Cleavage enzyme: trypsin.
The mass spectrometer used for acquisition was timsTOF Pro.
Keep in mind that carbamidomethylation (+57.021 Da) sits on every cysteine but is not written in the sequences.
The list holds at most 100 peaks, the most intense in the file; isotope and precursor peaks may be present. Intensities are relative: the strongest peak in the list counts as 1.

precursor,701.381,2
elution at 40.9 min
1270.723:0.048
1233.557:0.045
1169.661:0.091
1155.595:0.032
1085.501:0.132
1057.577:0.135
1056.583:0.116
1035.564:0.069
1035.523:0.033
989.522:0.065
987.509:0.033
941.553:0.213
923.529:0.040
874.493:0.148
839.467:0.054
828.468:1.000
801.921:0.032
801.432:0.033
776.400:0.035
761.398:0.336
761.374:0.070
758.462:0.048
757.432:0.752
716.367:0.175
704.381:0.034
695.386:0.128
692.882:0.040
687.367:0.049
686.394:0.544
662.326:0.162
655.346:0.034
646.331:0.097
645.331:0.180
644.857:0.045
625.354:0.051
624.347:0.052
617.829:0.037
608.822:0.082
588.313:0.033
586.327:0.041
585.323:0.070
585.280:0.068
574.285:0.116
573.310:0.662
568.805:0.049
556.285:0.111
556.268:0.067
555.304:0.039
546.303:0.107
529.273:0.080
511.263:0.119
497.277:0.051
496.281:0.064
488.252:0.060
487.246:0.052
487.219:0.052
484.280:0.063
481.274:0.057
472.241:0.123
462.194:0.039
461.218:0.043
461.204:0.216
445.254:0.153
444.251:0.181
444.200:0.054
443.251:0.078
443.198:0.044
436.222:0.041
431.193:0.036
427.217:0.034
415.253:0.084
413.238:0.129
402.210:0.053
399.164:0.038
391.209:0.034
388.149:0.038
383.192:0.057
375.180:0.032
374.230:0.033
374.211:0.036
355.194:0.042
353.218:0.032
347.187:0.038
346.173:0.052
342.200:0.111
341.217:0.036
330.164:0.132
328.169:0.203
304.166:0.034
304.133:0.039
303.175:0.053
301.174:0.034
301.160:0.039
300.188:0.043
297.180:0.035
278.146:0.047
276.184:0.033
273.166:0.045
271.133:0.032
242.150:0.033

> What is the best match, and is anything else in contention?
MTLDLAAIQAAAGR - very strong, 99%

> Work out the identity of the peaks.
y9 828.468
y8 757.432
y6 573.310
y7 686.394
b4 461.204
y10 941.553
b3-H2O 328.169
b6 645.331
b7 716.367
y11 M+1 1057.577
internal TLD 330.164
internal LDLA 413.238
b5 574.285
y11 1056.583
internal LDL 342.200
b5-H2O 556.285
b6 M+1 646.331
y12 1169.661
internal TLDL 443.251
y3 303.175
b3 346.173
y13 1270.723
b4-H2O 443.198
y4 374.211
internal IQ 242.150

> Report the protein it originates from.
L-threonine dehydratase catabolic TdcB (CCNA_03750, A0A0H3CE74), residues 1 to 14.

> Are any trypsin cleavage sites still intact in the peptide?
None present.

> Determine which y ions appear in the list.
y3, y4, y6, y7, y8, y9, y10, y11, y12 and y13.